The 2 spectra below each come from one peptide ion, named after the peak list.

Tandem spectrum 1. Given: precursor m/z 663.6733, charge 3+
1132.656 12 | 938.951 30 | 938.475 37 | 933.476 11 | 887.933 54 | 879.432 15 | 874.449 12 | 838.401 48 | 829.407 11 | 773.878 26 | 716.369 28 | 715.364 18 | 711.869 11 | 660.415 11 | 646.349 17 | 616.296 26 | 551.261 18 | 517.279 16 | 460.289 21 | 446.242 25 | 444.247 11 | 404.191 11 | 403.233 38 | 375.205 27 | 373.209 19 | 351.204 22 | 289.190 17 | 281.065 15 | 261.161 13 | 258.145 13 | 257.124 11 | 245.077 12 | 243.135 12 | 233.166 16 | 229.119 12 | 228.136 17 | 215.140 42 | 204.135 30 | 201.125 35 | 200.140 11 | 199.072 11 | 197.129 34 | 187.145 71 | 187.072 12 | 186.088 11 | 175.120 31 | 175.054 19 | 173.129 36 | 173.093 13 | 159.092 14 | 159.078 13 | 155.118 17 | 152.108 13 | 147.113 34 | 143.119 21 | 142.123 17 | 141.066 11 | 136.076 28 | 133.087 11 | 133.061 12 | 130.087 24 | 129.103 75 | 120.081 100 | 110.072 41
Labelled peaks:
Imm-F	120.081
y1-H2O	129.103
y1-NH3	130.087
Imm-Y	136.076
y1	147.113
internal TV-CO	173.129
a2	187.145
b2-H2O	197.129
internal TV	201.125
y2	204.135
b2	215.140
internal VE	229.119
internal LE	243.135
internal ED	245.077
internal EK	258.145
y3	351.204
y11 2+	716.369
y12 2+	773.878
y13-H2O 2+	829.407
y13 2+	838.401
y14-NH3 2+	879.432
y14 2+	887.933
ID: LTVEDLEKERDFYFGK, confident
Error: +4.5 ppm
Intensity explained: 51%
Protein: Microtubule-associated protein RP/EB family member 1 (MAPRE1, Q15691)
Protein's organism: Homo sapiens

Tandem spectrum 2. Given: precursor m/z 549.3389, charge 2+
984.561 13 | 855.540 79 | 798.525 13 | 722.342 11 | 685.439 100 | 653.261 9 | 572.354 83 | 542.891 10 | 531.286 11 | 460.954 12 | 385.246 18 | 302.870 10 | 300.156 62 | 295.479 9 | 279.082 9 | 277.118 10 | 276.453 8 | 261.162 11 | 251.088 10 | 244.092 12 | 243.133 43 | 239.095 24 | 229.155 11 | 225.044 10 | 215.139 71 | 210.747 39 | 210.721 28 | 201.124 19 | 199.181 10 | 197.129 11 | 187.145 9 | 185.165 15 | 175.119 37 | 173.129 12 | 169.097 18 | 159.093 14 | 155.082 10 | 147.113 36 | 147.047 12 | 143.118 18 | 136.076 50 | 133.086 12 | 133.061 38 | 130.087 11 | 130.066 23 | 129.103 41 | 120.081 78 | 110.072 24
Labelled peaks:
y1	175.119
a2	215.139
b2	243.133
b3	300.156
y6	572.354
y7	685.439
y8	798.525
y9	855.540
ID: LEGILGGLGLR, probable
Error: +2.6 ppm
Intensity explained: 40%
Protein: Haloacid dehalogenase-like hydrolase domain-containing protein 3 (HDHD3, Q9BSH5)
Protein's organism: Homo sapiens

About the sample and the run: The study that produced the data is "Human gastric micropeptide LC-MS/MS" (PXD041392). Source species: Homo sapiens. The proteins underwent trypsin digestion. The data come from Orbitrap Fusion Lumos.